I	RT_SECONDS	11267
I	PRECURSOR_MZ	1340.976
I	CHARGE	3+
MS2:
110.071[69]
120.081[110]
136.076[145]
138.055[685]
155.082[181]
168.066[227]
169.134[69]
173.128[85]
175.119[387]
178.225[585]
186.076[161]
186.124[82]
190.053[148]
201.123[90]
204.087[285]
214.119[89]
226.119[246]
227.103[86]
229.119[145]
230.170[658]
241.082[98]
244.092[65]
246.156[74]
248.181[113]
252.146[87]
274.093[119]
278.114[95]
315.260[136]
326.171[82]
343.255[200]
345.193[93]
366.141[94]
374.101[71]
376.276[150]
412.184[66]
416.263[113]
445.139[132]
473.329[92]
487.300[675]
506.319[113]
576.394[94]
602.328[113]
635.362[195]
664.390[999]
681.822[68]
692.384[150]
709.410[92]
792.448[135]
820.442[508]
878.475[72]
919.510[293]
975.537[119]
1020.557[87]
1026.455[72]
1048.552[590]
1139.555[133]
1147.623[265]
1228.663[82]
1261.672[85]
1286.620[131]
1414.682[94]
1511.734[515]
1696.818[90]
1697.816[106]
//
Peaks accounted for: 175.12 is y1 +R, 246.16 is y2 +A, 416.26 is y4 +GL, 487.30 is y5 +A, 602.33 is y6 +D, 878.48 is y8 +YL, 1139.56 is y10 +TC[+57.0215], 1286.62 is y11 +F, 1414.68 is y13 +GA, 1511.73 is y14 +P, 1696.82 is y16 +GQ, 343.26 is b1 +[+229.1629]-I, 506.32 is b2 +Y, 635.36 is b3 +E, 692.38 is b4 +G, 820.44 is b5 +Q, 919.51 is b6 +V, 1048.55 is b7 +E, 1147.62 is b8 +V, 1261.67 is b9 +N, 315.26 is a1, 664.39 is a4, 792.45 is a5, 1020.56 is a7, 155.08 is PG internal, 173.13 is SI-CO internal, 186.12 is VN-CO internal, 201.12 is SI internal, 214.12 is VN internal, 226.12 is QP internal, 229.12 is VE internal, 244.09 is GGE internal, 278.11 is YN internal, 120.08 is Imm-F, 136.08 is Imm-Y, 230.17 is cleaved tag, 1697.82 is y16 M+1
Sequence: [+229.1629]-IYEGQVEVNGGEYNVESIDGQPGAFTC[+57.0215]YLDAGLAR
Confidence: 99%
Molecular formula: C173[13C]4H267N44[15N]O60S | Monoisotopic mass: 4019.9050 Da | Matched intensity: 67% | Cleavages seen: 20 of 34 | Order not shown by the fragments: G10-D19, G20-Q21, G23-A24, T26-C27, Y28-L29, G32-L33

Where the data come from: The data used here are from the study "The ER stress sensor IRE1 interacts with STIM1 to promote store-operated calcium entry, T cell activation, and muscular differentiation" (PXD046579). The specimen is from Mus musculus. Enzymatic digestion was performed using trypsin. The fragmentation method was HCD, and the measurements were made on Orbitrap Fusion Lumos.